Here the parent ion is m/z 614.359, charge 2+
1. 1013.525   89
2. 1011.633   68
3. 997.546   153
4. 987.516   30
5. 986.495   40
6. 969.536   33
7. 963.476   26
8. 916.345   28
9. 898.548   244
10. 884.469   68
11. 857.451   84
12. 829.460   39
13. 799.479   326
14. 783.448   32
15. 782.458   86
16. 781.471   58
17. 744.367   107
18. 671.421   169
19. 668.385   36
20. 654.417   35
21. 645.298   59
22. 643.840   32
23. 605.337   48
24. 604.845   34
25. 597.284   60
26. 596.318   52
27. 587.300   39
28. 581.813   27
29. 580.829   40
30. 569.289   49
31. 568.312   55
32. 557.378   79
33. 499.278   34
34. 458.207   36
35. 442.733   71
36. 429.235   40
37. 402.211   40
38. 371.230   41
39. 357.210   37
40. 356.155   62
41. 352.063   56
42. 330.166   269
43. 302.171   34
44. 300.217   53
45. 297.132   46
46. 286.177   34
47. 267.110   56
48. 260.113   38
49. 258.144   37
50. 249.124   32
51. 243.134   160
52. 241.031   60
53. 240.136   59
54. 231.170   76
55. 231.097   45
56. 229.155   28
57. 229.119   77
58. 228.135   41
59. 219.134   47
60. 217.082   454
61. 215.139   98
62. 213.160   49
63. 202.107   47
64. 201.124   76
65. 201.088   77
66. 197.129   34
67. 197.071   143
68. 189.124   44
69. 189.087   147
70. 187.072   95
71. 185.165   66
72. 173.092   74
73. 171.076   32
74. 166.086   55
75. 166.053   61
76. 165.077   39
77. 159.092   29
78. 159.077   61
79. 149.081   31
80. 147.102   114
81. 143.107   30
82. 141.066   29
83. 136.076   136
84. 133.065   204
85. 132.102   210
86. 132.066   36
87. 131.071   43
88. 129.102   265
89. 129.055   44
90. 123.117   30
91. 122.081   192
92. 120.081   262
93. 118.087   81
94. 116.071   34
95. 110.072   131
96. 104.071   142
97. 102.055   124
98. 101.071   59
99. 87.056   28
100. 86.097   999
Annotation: 86.097 [imm. L/I], 87.056 [imm. N], 101.071 [imm. Q], 102.055 [imm. E], 118.087 [y1], 189.087 [a2], 213.160 [y2-H2O], 217.082 [b2], 231.170 [y2], 302.171 [a3], 330.166 [b3], 429.235 [b4], 442.733 [b8++], 499.278 [b9++], 557.378 [y5], 671.421 [y6], 782.458 [y7-NH3], 799.479 [y7], 898.548 [y8], 997.546 [b9], 1011.633 [y9]
Candidate: SEIVQNGRLIV (very high)
Modified residues: none
Chemical formula: C53H94N16O17
Monoisotopic mass: 1226.6983 Da
Share of listed intensity explained: 41%
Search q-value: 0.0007
Protein match: E3 ubiquitin-protein ligase RNF4 (RNF4, P78317)
Location: 140-150
Organism: Homo sapiens
Neutral mass: 1226.703 Da
Residues the ladder does not order: S1-E2, G7-R8

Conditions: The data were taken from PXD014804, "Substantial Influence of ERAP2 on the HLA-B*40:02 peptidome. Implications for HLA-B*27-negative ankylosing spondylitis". organism=Homo sapiens. Sample conditions: strain: HMy2.C1R transfected with HLA-B*40:02; material: B lymphoblastoid cells; extract: HLA class I-bound peptides (W6/32 immunoaffinity, acid elution). The peptides were not produced by a protease digestion step. Setup: Q Exactive, HCD.